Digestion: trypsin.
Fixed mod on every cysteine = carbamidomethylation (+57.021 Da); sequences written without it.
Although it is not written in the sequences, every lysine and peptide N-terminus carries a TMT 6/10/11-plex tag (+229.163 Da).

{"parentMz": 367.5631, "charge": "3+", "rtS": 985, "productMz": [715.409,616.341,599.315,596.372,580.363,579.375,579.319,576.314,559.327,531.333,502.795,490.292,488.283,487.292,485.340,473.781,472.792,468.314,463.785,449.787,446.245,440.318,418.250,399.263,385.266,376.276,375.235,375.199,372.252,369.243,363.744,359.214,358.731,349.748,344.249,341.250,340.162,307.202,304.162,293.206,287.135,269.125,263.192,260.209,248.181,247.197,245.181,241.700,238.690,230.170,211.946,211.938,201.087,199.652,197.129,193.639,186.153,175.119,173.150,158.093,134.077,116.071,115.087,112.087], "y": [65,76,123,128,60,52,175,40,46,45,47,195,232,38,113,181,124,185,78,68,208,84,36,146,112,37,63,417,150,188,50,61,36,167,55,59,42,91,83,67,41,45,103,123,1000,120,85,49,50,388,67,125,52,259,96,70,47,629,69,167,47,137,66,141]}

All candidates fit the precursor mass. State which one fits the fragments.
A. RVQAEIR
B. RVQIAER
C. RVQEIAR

B
Count of matched b and y ions: 8 for A, 12 for B and 8 for C.

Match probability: 99%
Fragment assignments:
ion	m/z
y1	175.119
y3	375.199
intact tag	230.170
y4	488.283
b2-NH3	468.314
y1-NH3	158.093
b5++	399.263
imm(R-NH3)	112.087
b3-NH3	596.372
y5-NH3	599.315
b2	485.340
b3++	307.202
y2	304.162
b6++	463.785
y5	616.341
b1++	193.639
y6	715.409
b4++	363.744
y2-NH3	287.135